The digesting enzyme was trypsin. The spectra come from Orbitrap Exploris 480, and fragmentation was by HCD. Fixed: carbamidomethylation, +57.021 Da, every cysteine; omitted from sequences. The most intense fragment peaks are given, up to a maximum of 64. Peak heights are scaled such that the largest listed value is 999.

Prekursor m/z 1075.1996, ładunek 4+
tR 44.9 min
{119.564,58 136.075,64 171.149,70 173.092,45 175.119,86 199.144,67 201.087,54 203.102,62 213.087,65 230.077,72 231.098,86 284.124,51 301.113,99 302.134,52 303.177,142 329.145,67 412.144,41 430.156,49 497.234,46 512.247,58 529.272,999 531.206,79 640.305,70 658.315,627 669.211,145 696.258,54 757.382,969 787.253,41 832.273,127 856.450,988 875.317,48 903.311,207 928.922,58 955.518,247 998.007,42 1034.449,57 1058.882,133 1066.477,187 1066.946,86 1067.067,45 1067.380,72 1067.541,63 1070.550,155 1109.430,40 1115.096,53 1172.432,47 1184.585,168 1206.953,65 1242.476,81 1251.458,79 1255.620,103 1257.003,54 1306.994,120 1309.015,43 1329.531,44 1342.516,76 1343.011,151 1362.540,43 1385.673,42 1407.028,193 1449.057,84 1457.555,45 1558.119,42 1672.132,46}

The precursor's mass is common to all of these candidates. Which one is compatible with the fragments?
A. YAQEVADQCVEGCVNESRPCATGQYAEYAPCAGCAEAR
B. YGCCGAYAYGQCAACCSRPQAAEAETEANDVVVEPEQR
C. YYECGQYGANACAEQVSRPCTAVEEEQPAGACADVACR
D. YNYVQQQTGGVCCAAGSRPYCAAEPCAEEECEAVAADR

B, YGCCGAYAYGQCAACCSRPQAAEAETEANDVVVEPEQR.

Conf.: almost certain, 99%
Annotated peaks:
175.119  y1
303.177  y2
529.272  y4
658.315  y5
757.382  y6
856.450  y7
955.518  y8
1070.550  y9
1184.585  y10
1255.620  y11
669.211  b6
832.273  b7
903.311  b8
1251.458  b11
1058.882  b18^2
1206.953  b21^2
1242.476  b22^2
1306.994  b23^2
1342.516  b24^2
1407.028  b25^2
1457.555  b26^2
1672.132  b30^2
512.247  y4-17
640.305  y5-18
875.317  a8
171.149  internal-VV-28
173.092  internal-AE-28
199.144  internal-VV
201.087  internal-AE
203.102  internal-ET-28
213.087  internal-ET-18
230.077  internal-ND
231.098  internal-ET
284.124  internal-AET-18
301.113  internal-AND
302.134  internal-AET
329.145  internal-NDV
430.156  internal-EAND
497.234  internal-PQAAE
136.075  imm. Y
1343.011  b24^2 iso1